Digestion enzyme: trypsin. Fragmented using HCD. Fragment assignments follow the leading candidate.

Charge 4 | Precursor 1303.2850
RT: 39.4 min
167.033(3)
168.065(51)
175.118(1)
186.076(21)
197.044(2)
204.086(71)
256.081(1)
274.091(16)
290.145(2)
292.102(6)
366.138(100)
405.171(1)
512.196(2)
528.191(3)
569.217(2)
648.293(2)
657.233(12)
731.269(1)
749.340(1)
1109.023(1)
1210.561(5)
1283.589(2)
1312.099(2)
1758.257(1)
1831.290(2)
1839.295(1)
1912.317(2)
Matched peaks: 366.138 = HexHexNAc oxonium, 204.086 = HexNAc oxonium, 168.065 = HexNAc-2H2O oxonium, 186.076 = HexNAc-H2O oxonium, 274.091 = NeuAc-H2O oxonium, 657.233 = HexHexNAcNeuAc oxonium, 292.102 = NeuAc oxonium, 1210.561 = Y1++, 528.191 = Hex2HexNAc oxonium, 512.196 = HexHexNAcFuc oxonium, 1283.589 = Y1+Fuc++, 290.145 = y_2, 648.293 = y_6, 1312.099 = Y2++, 175.118 = y_1, 1109.023 = Y0++, 749.340 = y_7, 405.171 = y_3
Putative peptide: SLGSGGSVSQLFSN(HexNAc7Hex7Fuc1NeuAc1)FTGSVDDR
Confidence: probable, 90%
Chemical formula: C208H333N35O118 | Matched intensity: 95% | Cleavages seen: 5 of 21 | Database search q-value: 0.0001